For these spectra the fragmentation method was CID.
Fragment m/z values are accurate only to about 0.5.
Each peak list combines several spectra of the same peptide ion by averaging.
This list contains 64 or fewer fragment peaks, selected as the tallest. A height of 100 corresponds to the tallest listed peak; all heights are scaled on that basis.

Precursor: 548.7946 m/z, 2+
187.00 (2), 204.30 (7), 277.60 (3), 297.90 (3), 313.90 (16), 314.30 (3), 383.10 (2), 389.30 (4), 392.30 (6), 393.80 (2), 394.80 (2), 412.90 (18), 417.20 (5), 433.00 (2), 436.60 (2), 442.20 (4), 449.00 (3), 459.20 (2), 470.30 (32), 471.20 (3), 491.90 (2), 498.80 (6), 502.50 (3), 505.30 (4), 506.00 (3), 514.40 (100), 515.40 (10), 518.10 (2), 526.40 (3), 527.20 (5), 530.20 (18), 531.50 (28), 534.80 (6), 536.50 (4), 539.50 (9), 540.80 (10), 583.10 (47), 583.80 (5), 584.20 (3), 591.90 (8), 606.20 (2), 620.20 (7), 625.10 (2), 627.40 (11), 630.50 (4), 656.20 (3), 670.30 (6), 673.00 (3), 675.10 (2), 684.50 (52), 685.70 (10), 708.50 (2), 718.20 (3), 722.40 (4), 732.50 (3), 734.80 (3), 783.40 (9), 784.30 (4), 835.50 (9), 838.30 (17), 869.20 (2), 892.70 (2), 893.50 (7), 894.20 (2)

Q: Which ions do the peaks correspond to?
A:
- y2 +GK, 204.30
- y4 +NV, 417.20
- y5 +P, 514.40
- y6 +L, 627.40
- y7 +G, 684.50
- y8 +V, 783.40
- b3 +C(+39.99)GI, 313.90
- b5 +VG, 470.30
- b6 +L, 583.10
- b9 +PNV, 893.50
- b5 isotope, 471.20
- y5 isotope, 515.40
- y8 isotope, 784.30

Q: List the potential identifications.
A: C(+39.99)GIVGLPNVGK (0.99)

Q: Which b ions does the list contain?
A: b3, b5, b6 and b9.

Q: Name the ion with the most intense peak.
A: m/z 514.40, ion y5, the last 5 residues (PNVGK), charge 1+.

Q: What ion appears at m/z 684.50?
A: The peak at m/z 684.50 is assigned to y7, which represents the last 7 residues (GLPNVGK), charge 1+.

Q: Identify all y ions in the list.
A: y2, y4, y5, y6, y7 and y8.